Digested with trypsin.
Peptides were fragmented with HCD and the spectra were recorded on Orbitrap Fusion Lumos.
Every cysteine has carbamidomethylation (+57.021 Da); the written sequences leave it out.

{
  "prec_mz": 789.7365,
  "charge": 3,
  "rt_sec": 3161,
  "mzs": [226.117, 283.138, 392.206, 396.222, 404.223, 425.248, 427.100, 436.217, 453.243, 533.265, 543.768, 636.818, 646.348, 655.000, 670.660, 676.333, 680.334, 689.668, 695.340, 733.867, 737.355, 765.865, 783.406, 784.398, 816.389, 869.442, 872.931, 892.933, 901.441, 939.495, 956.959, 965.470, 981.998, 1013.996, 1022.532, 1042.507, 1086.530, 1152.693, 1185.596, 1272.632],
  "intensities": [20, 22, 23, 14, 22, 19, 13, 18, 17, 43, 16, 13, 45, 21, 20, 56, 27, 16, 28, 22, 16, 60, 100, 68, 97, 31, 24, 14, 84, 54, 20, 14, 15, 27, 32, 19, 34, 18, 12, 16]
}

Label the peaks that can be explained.
404.223 y4
533.265 y5 +E
646.348 y6 +I
783.406 y7 +H
392.206 y7^2
939.495 y9 +GV
1086.530 y10 +M[Oxidation]
543.768 y10^2
1185.596 y11 +V
1272.632 y12 +S
636.818 y12^2
680.334 y13^2 +S
737.355 y14^2 +N
765.865 y15^2 +G
816.389 y16^2 +T
872.931 y17^2 +L
901.441 y18^2 +G
965.470 y19^2 +Q
1013.996 y20^2 +P
1042.507 y21^2 +G
695.340 y21^3
1022.532 y10-CH4SO
733.867 y15-CH4SO^2
869.442 y18-CH4SO^2
892.933 y18-NH3^2
956.959 y19-NH3^2
981.998 y20-CH4SO^2
226.117 int PQ
283.138 int GPQ
396.222 int IGPQ

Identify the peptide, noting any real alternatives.
LGIGPQGLTGNSSVM[Oxidation]GVHIESAAR - very high, 99%